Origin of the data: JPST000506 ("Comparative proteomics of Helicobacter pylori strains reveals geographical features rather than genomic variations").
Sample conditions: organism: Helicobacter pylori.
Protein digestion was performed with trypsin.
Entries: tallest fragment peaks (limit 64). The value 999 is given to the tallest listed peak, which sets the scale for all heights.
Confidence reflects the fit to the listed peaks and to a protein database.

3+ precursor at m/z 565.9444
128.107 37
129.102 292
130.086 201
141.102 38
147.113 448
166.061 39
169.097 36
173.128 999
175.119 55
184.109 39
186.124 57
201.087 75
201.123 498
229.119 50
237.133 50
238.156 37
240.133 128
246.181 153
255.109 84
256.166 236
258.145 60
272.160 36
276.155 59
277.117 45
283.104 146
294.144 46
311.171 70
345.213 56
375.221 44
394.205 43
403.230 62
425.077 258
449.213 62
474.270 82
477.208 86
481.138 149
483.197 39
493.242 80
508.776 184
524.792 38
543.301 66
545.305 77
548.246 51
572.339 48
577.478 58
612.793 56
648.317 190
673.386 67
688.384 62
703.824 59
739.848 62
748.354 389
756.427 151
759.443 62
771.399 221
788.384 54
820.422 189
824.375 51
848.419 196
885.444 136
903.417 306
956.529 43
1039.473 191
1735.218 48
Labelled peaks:
129.102	y(1)-H2O
130.086	y(1)-NH3
147.113	y(1)
173.128	a(2)
201.087	internal AE
201.123	b(2)
229.119	internal EV
246.181	y(2)
272.160	b(3)
375.221	y(3)
612.793	y(10)(2+)
648.317	y(11)(2+)
703.824	y(12)-H2O(2+)
739.848	y(13)-NH3(2+)
748.354	y(13)(2+)
771.399	b(7)
824.375	y(7)
1039.473	y(9)
Rank 1: TVAEAK[Carbamidomethyl]NTGNYDEVK
Estimated confidence: very likely, 90%
PTMs: carbamidomethylation on K6; Calculated mass: 1694.8111 Da; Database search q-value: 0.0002; Neutral mass: 1694.811 Da; Order not fixed by the main ion series: T1-V2, G9-D12